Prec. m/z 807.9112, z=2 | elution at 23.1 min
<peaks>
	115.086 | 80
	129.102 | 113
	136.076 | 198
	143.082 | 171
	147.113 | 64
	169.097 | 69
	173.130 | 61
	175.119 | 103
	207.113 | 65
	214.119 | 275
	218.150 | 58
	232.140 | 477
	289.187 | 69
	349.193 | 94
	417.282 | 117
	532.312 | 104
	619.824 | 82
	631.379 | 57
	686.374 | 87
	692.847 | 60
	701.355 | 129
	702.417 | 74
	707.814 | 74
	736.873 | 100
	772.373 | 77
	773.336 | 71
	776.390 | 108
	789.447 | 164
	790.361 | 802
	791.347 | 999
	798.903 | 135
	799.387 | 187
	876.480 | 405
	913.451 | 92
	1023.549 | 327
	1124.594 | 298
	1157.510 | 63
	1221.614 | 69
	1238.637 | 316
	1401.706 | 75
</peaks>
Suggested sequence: AAAYNTFSSAVDKAAK (confident, 99%)
Chemical formula: C71H111N19O24
Calculated mass: 1613.8049 Da
Mass error: +1.8 ppm
Explained intensity: 51%
Cleavages seen: 14 of 15
Source protein: Small ribosomal subunit protein bS20 (rpsT, B2UM23)
Organism: Akkermansia muciniphila
Measured neutral mass: 1613.808 Da
Residues whose order the peaks leave open: none
Ion assignments: {"876.480": "y(9)+", "1023.549": "y(10)+", "1238.637": "y(12)+", "1124.594": "y(11)+", "214.119": "b(3)+", "136.076": "immonium Y", "143.082": "b(2)+", "789.447": "y(8)+", "798.903": "precursor-H2O++", "701.355": "y(13)++", "417.282": "y(4)+", "129.102": "y(1)-H2O+", "532.312": "y(5)+", "736.873": "y(14)++", "619.824": "y(12)++", "115.086": "a(2)+", "1401.706": "y(13)+", "702.417": "y(7)+", "289.187": "y(3)+", "1221.614": "y(12)-NH3+", "147.113": "y(1)+", "692.847": "y(13)-NH3++", "218.150": "y(2)+", "631.379": "y(6)+"}

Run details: The sample was sourced from Akkermansia muciniphila ATCC BAA-835. Sample conditions: strain: MucT (ATCC BAA-835); material: cells; medium: basal medium; treatment: vehicle control; time: 12 h. Protease for the digest: trypsin. Data were collected with HCD fragmentation on Orbitrap Exploris 480.